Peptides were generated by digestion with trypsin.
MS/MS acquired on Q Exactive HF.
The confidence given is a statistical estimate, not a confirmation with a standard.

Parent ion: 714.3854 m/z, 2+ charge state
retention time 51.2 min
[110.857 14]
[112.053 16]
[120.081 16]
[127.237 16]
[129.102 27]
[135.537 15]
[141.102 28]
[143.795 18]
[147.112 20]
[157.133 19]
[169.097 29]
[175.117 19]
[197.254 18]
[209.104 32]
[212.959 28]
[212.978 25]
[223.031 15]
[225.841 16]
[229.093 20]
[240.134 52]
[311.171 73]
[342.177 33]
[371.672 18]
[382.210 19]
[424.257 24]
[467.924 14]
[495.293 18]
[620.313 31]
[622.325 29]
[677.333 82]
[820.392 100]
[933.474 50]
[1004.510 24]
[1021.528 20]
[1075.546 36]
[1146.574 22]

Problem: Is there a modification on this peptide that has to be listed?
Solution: Yes. To be listed: methylation on E8.

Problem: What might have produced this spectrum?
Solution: ALPAAAIE(+14.02)GPAYNR
Match confidence: fairly high, 90%

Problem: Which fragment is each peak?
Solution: y7 = 820.392; y6 = 677.333; internal PAAA = 311.171; internal PAA = 240.134; y8 = 933.474; y10 = 1075.546; y5 = 620.313; y12 2+ = 622.325; internal PA = 169.097; internal PA-CO = 141.102; b5 = 424.257; y9 = 1004.510; y11 = 1146.574; a2 = 157.133; y1 = 175.117; b6 = 495.293

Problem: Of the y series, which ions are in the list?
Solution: y1, y5, y6, y7, y8, y9, y10, y11 and y12.

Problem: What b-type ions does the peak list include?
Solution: b5 and b6.

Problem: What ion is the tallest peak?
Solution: Assignment for m/z 820.392: y7, i.e. the last 7 residues (EGPAYNR), charge 1+.